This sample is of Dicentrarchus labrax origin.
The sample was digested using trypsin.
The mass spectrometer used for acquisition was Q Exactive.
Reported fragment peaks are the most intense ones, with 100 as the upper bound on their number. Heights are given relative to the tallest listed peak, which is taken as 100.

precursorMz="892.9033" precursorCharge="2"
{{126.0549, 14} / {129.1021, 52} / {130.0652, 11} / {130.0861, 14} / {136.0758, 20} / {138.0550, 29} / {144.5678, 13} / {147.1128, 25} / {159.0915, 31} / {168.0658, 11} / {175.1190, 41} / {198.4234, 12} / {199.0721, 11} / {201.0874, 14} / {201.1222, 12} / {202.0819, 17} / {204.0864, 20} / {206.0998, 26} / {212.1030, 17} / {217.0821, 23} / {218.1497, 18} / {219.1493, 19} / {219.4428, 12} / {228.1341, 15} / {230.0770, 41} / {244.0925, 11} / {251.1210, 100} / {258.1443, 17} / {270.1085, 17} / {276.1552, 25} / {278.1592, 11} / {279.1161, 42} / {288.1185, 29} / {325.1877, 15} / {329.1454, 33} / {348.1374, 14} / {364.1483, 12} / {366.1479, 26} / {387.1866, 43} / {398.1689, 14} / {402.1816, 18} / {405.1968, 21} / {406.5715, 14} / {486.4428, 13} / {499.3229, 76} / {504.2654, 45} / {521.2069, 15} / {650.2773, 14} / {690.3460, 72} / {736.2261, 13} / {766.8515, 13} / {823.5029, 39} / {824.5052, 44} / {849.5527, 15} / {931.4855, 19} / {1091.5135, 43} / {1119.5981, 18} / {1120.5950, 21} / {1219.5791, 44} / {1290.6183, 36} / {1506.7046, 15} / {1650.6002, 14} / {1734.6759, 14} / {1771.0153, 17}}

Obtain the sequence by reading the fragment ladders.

With a charge of 2+, the precursor at m/z 892.9033 amounts to 1783.792 Da as a neutral molecule.

y series, C-terminal residue first, counted from water plus a proton (19.018):
y1 147.1128: +128.0950 = K
y2 276.1552: +129.0424 = E
y3 405.1968: +129.0416 = E
y4 504.2654: +99.0686 = V
y5 690.3460: +186.0806 = W
y7 931.4855: +241.1395 = a gap that fits L/I + Q (order open)
y8 1091.5135: +160.0280 = C(+57.02)
y? 1219.5791: +128.0656 = a gap that fits Q, or A + G (order open)
y? 1290.6183: +71.0392 = A
y? 1506.7046: +216.0863 = a gap that fits D + T, or E + S (order open)
The last y ion falls 278.09 short of MH+, which corresponds to a gap that fits D + Y, or F + M, or M + M(+15.99) (order open)

b ions: N-terminus first, starting mass one proton (1.007):
b2 279.1161: +278.1088 = a gap that fits D + Y, or F + M (order open)
b3 366.1479: +87.0318 = S

Across the two ladders, b 366.1479 to the complement of y 1290.6183: 129.04 = E

That gives <278.1088>SEA<128.0656>C(+57.02)<241.1395>WVEEK; these steps do not settle the rest.

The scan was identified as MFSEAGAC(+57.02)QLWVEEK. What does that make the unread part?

- MF: calculated 278.109, observed 278.1088
- GA: calculated 128.059, observed 128.0656
- QL: calculated 241.143, observed 241.1395
The whole peptide comes to 1783.791 Da, against 1783.792 measured.

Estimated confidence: 99%
Explained peaks: 129.1021: y1-H2O; 130.0861: y1-NH3; 147.1128: y1; 159.0915: imm(W); 251.1210: a2; 258.1443: y2-H2O; 270.1085: int SEA-H2O; 276.1552: y2; 279.1161: b2; 288.1185: int SEA; 329.1454: int EAGA; 348.1374: b3-H2O; 364.1483: int FSE; 366.1479: b3; 387.1866: y3-H2O; 402.1816: int C(+57.02)QL; 405.1968: y3; 504.2654: y4; 690.3460: y5; 931.4855: y7; 1091.5135: y8; 1219.5791: y10; 1290.6183: y11; 1506.7046: y13